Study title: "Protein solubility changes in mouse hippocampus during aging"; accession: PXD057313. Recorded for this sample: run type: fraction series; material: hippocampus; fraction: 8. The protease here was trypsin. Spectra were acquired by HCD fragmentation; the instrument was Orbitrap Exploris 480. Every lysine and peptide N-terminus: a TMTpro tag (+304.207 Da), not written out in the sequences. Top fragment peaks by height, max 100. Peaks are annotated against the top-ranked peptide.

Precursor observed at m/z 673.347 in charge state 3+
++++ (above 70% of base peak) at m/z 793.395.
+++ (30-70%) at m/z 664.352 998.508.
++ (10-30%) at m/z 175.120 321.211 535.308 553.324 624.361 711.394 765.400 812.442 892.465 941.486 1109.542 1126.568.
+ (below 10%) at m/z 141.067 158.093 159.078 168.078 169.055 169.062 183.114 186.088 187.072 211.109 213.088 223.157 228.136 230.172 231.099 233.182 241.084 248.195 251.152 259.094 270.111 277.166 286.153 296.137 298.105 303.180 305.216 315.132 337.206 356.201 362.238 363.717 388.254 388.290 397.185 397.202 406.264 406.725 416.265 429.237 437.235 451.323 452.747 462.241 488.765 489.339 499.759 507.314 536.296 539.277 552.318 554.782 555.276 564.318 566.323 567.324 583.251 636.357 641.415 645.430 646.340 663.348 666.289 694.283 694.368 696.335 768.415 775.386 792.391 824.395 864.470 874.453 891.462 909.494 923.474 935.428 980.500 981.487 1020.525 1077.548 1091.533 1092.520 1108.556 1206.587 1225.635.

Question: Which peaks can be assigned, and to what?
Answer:
175.12,y1+ +R
303.18,y2+ +Q
416.27,y3+ +I
553.32,y4+ +H
277.17,y4++
624.36,y5+ +A
711.39,y6+ +S
356.20,y6++
812.44,y7+ +T
406.73,y7++
941.49,y8+ +E
998.51,y9+ +G
499.76,y9++
1126.57,y10+ +Q
1225.64,y11+ +V
406.26,b1+ +T
535.31,b2+ +E
664.35,b3+ +E
793.40,b4+ +E
892.47,b5+ +V
1020.53,b6+ +Q
1077.55,b7+ +G
1206.59,b8+ +E
158.09,y1-NH3+
286.15,y2-NH3+
536.30,y4-NH3+
694.37,y6-NH3+
923.47,y8-H2O+
462.24,y8-H2O++
980.50,y9-H2O+
981.49,y9-NH3+
1108.56,y10-H2O+
1109.54,y10-NH3+
554.78,y10-H2O++
555.28,y10-NH3++
646.34,b3-H2O+
775.39,b4-H2O+
874.45,b5-H2O+
507.31,a2+
636.36,a3+
765.40,a4+
864.47,a5+
141.07,SA-H2O internal
159.08,SA internal
169.06,GE-H2O internal
186.09,QG internal
187.07,GE internal
213.09,ET-H2O internal
223.16,HI-CO internal
228.14,VQ internal
231.10,ET internal
241.08,EE-H2O internal
251.15,HI internal
259.09,EE internal
296.14,SAH internal
315.13,QGE internal
397.19,TSAH internal
305.22,whole tag

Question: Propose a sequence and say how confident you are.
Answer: {"TEEEVQGETSAHIQR": 0.99}

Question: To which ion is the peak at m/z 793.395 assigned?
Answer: You are looking at b4+ at m/z 793.395, which corresponds to the first 4 residues (TEEE), charge 1+.

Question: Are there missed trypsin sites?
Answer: None.

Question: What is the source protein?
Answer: Sodium/hydrogen exchanger 9B2 (Slc9b2, Q5BKR2), residues 524 to 538.

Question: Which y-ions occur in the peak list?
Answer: y1, y2, y3, y4, y5, y6, y7, y8, y9, y10 and y11.